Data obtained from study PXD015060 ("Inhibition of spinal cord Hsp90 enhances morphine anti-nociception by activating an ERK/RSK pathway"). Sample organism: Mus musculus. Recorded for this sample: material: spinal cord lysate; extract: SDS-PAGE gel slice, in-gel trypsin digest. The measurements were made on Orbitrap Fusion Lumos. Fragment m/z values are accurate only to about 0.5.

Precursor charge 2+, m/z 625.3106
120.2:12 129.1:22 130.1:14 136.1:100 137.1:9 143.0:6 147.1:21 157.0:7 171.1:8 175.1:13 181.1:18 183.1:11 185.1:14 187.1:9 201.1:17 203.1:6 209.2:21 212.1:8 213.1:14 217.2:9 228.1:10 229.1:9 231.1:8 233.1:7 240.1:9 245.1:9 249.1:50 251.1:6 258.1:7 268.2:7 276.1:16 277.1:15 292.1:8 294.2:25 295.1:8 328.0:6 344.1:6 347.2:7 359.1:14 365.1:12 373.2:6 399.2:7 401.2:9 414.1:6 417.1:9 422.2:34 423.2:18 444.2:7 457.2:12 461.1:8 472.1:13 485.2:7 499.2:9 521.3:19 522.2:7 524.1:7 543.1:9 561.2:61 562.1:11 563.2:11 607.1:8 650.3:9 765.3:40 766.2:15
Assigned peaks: 129.1 (y1-H2O), 136.1 (imm Y), 147.1 (y1), 181.1 (a2), 209.2 (b2), 276.1 (y2-H2O), 294.2 (y2), 344.1 (a3), 347.2 (y3-H2O), 365.1 (y3), 422.2 (y4), 457.2 (a4), 485.2 (b4), 521.3 (y5), 522.2 (y5 isotope), 650.3 (y6), 765.3 (y7), 766.2 (y7 isotope)
Rank 1: (-17.03)-QPYIDEVGAFK
Estimated probability: 99%
Alternative assignments: none found
Error: +3.2 ppm | Matched intensity: 43% | Bonds covered: 8 of 10 | Precursor neutral mass: 1248.607 Da | Order not shown by the fragments: Q1-P2, Y3-I4